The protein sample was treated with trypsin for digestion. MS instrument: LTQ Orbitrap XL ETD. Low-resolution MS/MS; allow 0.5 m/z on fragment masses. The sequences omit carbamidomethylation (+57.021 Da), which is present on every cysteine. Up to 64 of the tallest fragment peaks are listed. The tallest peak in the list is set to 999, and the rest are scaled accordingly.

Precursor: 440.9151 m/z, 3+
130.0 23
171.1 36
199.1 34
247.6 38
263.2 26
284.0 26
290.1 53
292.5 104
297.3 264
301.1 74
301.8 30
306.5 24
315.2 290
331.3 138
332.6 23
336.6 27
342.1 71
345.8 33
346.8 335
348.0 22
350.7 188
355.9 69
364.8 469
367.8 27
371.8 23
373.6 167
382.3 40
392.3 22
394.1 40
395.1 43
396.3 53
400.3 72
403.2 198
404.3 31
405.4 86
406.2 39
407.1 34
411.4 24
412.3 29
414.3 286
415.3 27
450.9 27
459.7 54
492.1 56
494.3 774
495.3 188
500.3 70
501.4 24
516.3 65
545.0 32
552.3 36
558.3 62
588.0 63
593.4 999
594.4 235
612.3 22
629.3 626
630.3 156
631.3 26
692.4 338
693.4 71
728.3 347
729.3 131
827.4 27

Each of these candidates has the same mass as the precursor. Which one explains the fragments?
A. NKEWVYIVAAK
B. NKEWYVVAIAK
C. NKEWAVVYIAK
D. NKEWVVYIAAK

C, which is NKEWAVVYIAK. Matching b and y ions: 8 for A, 9 for B, 18 for C and 7 for D.

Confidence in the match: 99%
Annotation: {"y5²⁺": 297.3, "b5²⁺": 315.2, "y3": 331.3, "y6²⁺": 346.8, "b6²⁺": 364.8, "y7²⁺": 382.3, "y10³⁺": 403.2, "b7-H2O²⁺": 405.4, "b7²⁺": 414.3, "y4": 494.3, "y4+i": 495.3, "b9²⁺": 552.3, "b4": 558.3, "y5": 593.4, "y5+i": 594.4, "b5": 629.3, "b5+i": 630.3, "y6": 692.4, "y6+i": 693.4, "b6": 728.3, "b6+i": 729.3, "b7": 827.4}